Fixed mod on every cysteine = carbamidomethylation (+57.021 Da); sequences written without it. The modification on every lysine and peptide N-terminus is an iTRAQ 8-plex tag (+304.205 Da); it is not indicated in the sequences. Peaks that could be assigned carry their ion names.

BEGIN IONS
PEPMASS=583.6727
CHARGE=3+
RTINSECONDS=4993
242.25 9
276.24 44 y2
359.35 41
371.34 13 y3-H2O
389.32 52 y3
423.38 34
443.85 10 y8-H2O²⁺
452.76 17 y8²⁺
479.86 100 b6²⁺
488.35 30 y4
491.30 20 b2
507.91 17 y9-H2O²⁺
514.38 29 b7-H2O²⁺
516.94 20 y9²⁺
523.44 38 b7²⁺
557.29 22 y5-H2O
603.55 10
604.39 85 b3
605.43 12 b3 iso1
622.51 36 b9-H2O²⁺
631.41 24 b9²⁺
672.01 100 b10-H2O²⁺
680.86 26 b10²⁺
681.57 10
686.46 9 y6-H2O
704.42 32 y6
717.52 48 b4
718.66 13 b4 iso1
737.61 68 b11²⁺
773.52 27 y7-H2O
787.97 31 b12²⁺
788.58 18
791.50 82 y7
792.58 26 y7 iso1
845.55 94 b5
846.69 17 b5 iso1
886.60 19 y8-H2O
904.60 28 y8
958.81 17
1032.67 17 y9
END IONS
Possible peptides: {"DALIQLSESVLTR": 0.99}
Elemental formula: C69[13C]7H133N20[15N]O25; Calculated mass: 1747.9987 Da; Intensity explained: 90%; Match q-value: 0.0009; Protein: All trans-polyprenyl-diphosphate synthase PDSS1 (Pdss1, M0R6Q9); Measured neutral mass: 1747.996 Da

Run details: The sample was prepared from Rattus rattus. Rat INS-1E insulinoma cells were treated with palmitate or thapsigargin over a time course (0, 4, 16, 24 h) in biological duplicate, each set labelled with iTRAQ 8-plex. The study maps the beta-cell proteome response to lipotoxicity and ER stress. enzyme=trypsin. These are CID spectra acquired on LTQ Orbitrap Velos. The fragment scans are low resolution (about ±0.5 m/z).